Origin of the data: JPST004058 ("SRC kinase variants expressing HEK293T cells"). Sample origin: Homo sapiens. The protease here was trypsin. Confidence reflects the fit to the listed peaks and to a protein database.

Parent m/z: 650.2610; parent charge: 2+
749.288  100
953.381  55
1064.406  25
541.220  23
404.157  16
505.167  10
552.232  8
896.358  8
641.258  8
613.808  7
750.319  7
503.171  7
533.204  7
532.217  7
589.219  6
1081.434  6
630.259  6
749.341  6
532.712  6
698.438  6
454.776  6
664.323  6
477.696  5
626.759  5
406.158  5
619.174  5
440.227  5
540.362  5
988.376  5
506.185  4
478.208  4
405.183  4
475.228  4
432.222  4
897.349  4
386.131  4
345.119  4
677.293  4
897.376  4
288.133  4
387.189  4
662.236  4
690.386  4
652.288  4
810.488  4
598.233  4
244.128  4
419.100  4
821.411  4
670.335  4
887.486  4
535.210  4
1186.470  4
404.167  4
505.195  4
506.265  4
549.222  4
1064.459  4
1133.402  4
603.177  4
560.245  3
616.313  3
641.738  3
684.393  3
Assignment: SMQGFPFY[+79.9663]DK (prob. 99%)
Molecular formula: C57H79N12O19PS
Share of listed intensity explained: 55%
Cleavages seen: 5 of 9
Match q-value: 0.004
Protein: U1 small nuclear ribonucleoprotein A (SNRPA, P09012)
Protein positions: 71-80
Neutral mass: 1298.507 Da
Order not fixed by the main ion series: S1-M2, P6-F7, Y8-K10
What each peak is:
244.128 y2-H2O+
404.157 b4+
505.167 y3+
532.217 y8-H2O++
532.712 y8-NH3++
541.220 y8++
598.233 y9-NH3++
641.258 parent-H2O++
641.738 parent-NH3++
749.288 y5+
896.358 y6+
953.381 y7+
1064.406 y8-NH3+
1081.434 y8+